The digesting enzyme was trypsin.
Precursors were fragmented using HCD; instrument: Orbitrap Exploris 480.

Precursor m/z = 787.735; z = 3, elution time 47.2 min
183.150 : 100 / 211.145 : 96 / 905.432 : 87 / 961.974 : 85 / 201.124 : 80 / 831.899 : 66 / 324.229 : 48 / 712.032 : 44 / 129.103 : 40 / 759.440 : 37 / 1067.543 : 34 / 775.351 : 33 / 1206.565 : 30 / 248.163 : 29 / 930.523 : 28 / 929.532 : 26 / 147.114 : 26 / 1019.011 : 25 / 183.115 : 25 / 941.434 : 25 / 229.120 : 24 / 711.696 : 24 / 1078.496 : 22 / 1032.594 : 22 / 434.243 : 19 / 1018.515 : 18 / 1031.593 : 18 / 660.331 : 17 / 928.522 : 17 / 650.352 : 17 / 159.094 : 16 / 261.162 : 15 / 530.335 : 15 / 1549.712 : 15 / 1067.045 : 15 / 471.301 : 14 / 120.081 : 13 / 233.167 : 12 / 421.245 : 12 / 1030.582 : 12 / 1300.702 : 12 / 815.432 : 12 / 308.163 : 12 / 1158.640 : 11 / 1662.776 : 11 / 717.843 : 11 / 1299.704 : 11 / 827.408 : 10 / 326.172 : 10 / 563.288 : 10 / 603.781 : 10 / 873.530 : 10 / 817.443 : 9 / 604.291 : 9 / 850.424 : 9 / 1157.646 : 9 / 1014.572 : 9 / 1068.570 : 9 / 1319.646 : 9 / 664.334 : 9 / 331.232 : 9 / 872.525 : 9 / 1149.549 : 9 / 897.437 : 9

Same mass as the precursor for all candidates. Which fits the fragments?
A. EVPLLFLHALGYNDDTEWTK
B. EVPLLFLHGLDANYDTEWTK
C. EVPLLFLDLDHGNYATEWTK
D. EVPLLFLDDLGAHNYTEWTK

D, i.e. EVPLLFLDDLGAHNYTEWTK. Matches (b and y ions) = 15 for A, 15 for B, 18 for C and 24 for D.

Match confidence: very strong, 99%
Peak annotations:
Imm-F 120.081
y(1)-H2O 129.103
y(1) 147.114
Imm-W 159.094
int(PL-CO) 183.150
a(2) 201.124
int(PL) 211.145
b(2) 229.120
int(LF-CO) 233.167
y(2) 248.163
int(LF) 261.162
b(3)-H2O 308.163
int(PLL) 324.229
b(3) 326.172
b(4)-H2O 421.245
y(3) 434.243
int(PLLF) 471.301
y(4) 563.288
y(10)(2+) 603.781
y(11)(2+) 660.331
y(5) 664.334
y(18)(3+) 711.696
y(18)(3+) iso1 712.032
y(12)(2+) 717.843
y(13)(2+) 775.351
y(6) 827.408
y(14)(2+) 831.899
y(15)(2+) 905.432
y(7) 941.434
y(16)(2+) 961.974
y(17)(2+) 1018.515
y(17)(2+) iso1 1019.011
y(18)(2+) 1067.045
y(18)(2+) iso1 1067.543
y(8) 1078.496
y(9) 1149.549
y(10) 1206.565
y(11) 1319.646
y(13) 1549.712
y(14) 1662.776